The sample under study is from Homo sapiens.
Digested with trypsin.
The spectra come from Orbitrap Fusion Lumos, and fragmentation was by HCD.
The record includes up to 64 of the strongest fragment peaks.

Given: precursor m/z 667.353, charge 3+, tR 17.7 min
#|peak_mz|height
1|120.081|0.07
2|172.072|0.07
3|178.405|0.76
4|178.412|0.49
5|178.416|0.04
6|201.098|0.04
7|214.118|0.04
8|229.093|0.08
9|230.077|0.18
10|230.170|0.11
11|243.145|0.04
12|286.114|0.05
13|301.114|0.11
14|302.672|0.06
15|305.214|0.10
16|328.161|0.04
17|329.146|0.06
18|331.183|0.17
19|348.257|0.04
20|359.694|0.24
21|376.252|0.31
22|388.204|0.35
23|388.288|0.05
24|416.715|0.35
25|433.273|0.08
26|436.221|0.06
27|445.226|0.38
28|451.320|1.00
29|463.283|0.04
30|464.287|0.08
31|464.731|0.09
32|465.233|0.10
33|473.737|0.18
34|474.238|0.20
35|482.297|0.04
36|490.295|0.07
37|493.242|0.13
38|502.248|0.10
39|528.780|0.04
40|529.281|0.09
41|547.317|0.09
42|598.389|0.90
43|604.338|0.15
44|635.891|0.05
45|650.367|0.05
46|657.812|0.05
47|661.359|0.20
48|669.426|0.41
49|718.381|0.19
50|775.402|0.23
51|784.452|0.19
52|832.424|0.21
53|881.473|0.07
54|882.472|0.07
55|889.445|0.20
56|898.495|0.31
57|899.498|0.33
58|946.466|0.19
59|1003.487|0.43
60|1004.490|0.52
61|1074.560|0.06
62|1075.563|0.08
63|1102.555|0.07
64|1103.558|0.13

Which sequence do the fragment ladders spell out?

At charge 3+, a precursor m/z of 667.353 gives a neutral mass of 1999.037 Da.

Starting from water plus a proton (19.018), the y series reads from the C-terminus:
y1 451.320: +432.302 = K(+304.21)
y2 598.389: +147.069 = F
y3 669.426: +71.037 = A
y4 784.452: +115.026 = D
y5 898.495: +114.043 = N
Subtract the last y ion from the whole peptide (MH+): 1101.55 = an unresolved gap

b ions: N-terminus first, starting mass one proton (1.007):
b1 376.252: +375.245 = A with the terminal +304.21
b2 433.273: +57.021 = G
b3 490.295: +57.022 = G
b4 547.317: +57.022 = G
b5 604.338: +57.021 = G
b6 661.359: +57.021 = G
b7 718.381: +57.022 = G
b8 775.402: +57.021 = G
b9 832.424: +57.022 = G
b10 889.445: +57.021 = G
b11 946.466: +57.021 = G
b12 1003.487: +57.021 = G
b13 1102.555: +99.068 = V

The matching peptide is [+304.2071]-AGGGGGGGGGGGVNDAFK[+304.2071]; 1999.037 Da is its calculated mass.

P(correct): 0.99
Fragment matches: 120.081 -> imm F, 172.072 -> GGG internal, 214.118 -> VN internal, 229.093 -> GGGG internal, 230.077 -> ND internal, 301.114 -> NDA internal, 305.214 -> tag ion, 328.161 -> GGVN internal, 329.146 -> VND internal, 348.257 -> a1, 376.252 -> b1, 433.273 -> b2, 451.320 -> y1, 490.295 -> b3, 547.317 -> b4, 598.389 -> y2, 604.338 -> b5, 661.359 -> b6, 669.426 -> y3, 718.381 -> b7, 775.402 -> b8, 784.452 -> y4, 832.424 -> b9, 881.473 -> y5-NH3, 882.472 -> y5-NH3 13C, 889.445 -> b10, 898.495 -> y5, 899.498 -> y5 13C, 946.466 -> b11, 1003.487 -> b12, 1004.490 -> b12 13C, 1074.560 -> a13, 1075.563 -> a13 13C, 1102.555 -> b13